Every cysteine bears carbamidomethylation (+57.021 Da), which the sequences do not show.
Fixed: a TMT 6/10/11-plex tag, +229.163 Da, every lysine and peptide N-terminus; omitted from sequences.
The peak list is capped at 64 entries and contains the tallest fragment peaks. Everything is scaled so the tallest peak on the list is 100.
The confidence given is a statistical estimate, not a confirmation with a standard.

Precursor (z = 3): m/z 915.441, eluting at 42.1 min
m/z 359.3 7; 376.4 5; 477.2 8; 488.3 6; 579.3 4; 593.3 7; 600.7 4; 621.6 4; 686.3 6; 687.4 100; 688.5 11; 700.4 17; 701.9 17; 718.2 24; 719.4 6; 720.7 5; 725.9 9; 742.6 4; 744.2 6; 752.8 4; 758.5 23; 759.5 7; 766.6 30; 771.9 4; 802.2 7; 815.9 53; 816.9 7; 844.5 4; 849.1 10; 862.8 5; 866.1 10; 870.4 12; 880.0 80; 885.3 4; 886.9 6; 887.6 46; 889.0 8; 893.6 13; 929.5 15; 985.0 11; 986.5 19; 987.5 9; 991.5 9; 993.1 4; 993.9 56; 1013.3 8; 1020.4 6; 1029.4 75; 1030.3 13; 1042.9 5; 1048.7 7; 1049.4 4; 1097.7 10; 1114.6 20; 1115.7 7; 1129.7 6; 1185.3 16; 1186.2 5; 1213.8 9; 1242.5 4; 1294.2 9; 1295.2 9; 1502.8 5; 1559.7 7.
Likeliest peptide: EEPDMCGHGCEVQVEAPITK - confident
Modified residues: only the fixed ones
Elemental formula: C109[13C]8H188N28[15N]2O39S3
Monoisotopic mass: 2743.3021 Da
Intensity explained: 74%
Bond coverage: 15 of 19
Source protein: Lipopolysaccharide-responsive and beige-like anchor protein (Lrba, Q9ESE1)
Residues whose order the peaks leave open: E1-E2, P3-D4, M5-C6, P17-I18
Peak identities: {"y1": 376.4, "y2": 477.2, "b2": 488.3, "b8 2+": 593.3, "y4": 687.4, "y4 13C": 688.5, "b4": 700.4, "b10 2+": 701.9, "y5": 758.5, "y5 13C": 759.5, "b11 2+": 766.6, "b12 2+": 815.9, "y13 2+": 849.1, "b13 2+": 880.0, "y6": 887.6, "b14 2+": 929.5, "b15-H2O 2+": 985.0, "y7": 986.5, "y7 13C": 987.5, "b6": 991.5, "b15 2+": 993.9, "b16 2+": 1029.4, "y8-NH3": 1097.7, "y8": 1114.6, "y8 13C": 1115.7, "b19 2+ or b8": 1185.3, "y9": 1213.8, "b9": 1242.5, "y11": 1502.8, "y12": 1559.7}

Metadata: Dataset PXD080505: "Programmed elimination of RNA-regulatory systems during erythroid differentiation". The study covers Homo sapiens and Mus musculus. Conditions of this sample: material: sorted blood reticulocytes; method: TMT multiplexed, SPS-MS3 with FAIMS; fraction: BPRP fraction 05. Protease: trypsin. Method used for fragmentation: CID. Low-resolution MS/MS; allow 0.5 m/z on fragment masses.